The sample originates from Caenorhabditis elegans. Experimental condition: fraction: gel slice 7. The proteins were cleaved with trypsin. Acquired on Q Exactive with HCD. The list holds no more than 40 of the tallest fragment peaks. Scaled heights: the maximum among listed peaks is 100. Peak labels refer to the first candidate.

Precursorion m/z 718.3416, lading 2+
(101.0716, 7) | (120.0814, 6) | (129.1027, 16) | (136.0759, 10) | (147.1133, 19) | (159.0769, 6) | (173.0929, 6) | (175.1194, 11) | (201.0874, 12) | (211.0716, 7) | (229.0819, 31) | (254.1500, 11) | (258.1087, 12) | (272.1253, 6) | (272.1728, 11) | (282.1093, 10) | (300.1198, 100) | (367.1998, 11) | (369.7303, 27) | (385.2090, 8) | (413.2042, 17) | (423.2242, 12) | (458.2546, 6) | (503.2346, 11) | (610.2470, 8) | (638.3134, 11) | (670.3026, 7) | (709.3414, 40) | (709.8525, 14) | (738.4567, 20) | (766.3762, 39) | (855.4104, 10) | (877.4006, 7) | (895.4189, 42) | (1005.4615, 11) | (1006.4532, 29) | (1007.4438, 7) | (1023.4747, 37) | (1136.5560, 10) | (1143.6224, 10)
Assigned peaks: 147.1133 is y1 +K, 423.2242 is y3 +FE, 638.3134 is y5 +SQ, 709.3414 is y6 +A, 766.3762 is y7 +G, 895.4189 is y8 +E, 1023.4747 is y9 +Q, 1136.5560 is y10 +L, 229.0819 is b2 +[+42.0106]-AD, 300.1198 is b3 +A, 413.2042 is b4 +L, 670.3026 is b6 +QE, 129.1027 is y1-H2O, 877.4006 is y8-H2O, 1005.4615 is y9-H2O, 1006.4532 is y9-NH3, 503.2346 is y9-H2O^2+, 211.0716 is b2-H2O, 282.1093 is b3-H2O, 201.0874 is a2, 272.1253 is a3, 385.2090 is a4, 159.0769 is int. AS, 258.1087 is int. QE, 101.0716 is Imm-Q, 120.0814 is Imm-F
Leading candidate: [+42.0106]-ADALQEGASQFEK
Reliability: fair